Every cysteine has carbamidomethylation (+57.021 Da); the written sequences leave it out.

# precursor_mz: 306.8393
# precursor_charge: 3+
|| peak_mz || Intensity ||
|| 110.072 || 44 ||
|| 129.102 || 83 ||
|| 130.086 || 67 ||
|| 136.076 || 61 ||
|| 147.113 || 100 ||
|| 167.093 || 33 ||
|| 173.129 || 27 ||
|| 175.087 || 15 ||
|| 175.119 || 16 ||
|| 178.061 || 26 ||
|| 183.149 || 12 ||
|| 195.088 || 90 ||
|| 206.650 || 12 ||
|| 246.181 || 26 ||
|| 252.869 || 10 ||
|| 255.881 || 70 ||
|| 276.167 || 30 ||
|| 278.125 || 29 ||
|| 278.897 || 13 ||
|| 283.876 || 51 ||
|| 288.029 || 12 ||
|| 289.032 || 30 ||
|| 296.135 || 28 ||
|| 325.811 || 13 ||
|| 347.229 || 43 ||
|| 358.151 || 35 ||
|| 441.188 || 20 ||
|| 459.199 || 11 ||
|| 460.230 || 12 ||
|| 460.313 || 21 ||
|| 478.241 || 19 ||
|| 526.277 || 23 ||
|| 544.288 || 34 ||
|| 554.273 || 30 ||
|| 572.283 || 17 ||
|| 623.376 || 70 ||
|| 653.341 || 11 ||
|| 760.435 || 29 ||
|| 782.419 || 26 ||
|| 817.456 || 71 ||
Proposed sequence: TGHYLTVK 99%
Formula: C42H67N11O12 | Precursor mass error: -1.1 ppm | Share of listed intensity explained: 69% | Bonds covered: 7 of 7 | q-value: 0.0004 | Taxon: Homo sapiens | Precursor neutral mass: 917.496 Da
Assignments: 110.072 [Imm-H] | 129.102 [y1-H2O] | 130.086 [y1-NH3] | 136.076 [Imm-Y] | 147.113 [y1] | 167.093 [internal GH-CO] | 195.088 [internal GH] | 246.181 [y2] | 278.125 [b3-H2O] | 296.135 [b3] | 347.229 [y3] | 358.151 [internal GHY] | 441.188 [b4-H2O] | 459.199 [b4] | 460.313 [y4] | 544.288 [a5] | 554.273 [b5-H2O] | 572.283 [b5] | 623.376 [y5] | 760.435 [y6] | 817.456 [y7]

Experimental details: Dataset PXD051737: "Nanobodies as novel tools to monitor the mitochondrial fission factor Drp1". The material is from Homo sapiens. Sample details: strain: HEK293; material: cell lysate pull-down (bound fraction); extract: nanotrap immunoprecipitation. Digest: trypsin. These spectra were measured on Q Exactive HF. Note that fragments of known charge are reported as if singly charged.